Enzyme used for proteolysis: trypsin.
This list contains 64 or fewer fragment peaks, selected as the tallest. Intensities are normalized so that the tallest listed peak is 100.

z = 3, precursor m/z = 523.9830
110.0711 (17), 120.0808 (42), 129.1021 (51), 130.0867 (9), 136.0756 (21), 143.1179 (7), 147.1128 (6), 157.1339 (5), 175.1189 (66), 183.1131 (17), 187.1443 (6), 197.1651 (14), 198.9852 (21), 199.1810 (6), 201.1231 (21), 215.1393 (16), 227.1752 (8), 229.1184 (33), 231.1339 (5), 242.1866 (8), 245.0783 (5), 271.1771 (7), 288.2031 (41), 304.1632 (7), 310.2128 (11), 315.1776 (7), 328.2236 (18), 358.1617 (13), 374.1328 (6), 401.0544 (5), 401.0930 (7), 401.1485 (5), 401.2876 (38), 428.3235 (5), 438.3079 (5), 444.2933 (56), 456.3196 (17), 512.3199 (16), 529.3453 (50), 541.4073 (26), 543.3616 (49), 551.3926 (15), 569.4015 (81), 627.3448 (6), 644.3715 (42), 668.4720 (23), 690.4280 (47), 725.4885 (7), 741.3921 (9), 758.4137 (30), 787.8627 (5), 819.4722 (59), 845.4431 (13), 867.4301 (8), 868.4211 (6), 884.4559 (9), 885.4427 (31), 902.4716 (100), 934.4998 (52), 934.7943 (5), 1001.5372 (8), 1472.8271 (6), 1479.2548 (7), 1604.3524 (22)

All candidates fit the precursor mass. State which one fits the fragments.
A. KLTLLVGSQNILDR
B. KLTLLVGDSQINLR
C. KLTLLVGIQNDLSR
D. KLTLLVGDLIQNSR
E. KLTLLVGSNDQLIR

Answer: E

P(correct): 99%
Fragment ions: {"y8": 902.4716, "b5": 569.4015, "y1": 175.1189, "y4": 529.3453, "y5": 644.3715, "y2": 288.2031, "y3": 401.2876, "y8-17": 885.4427, "y6": 758.4137, "a5": 541.4073, "b6": 668.4720, "LTL internal": 328.2236, "b4": 456.3196, "LT internal": 215.1393, "y4-17": 512.3199, "b5-18": 551.3926, "y7": 845.4431, "LTL-18 internal": 310.2128, "y8-18": 884.4559, "y6-17": 741.3921, "y9": 1001.5372, "LL internal": 227.1752, "b2": 242.1866, "b7": 725.4885, "y2-17": 271.1771, "LT-28 internal": 187.1443, "y5-17": 627.3448, "GSND internal": 374.1328, "LL-28 internal": 199.1810, "b4-18": 438.3079, "a4": 428.3235}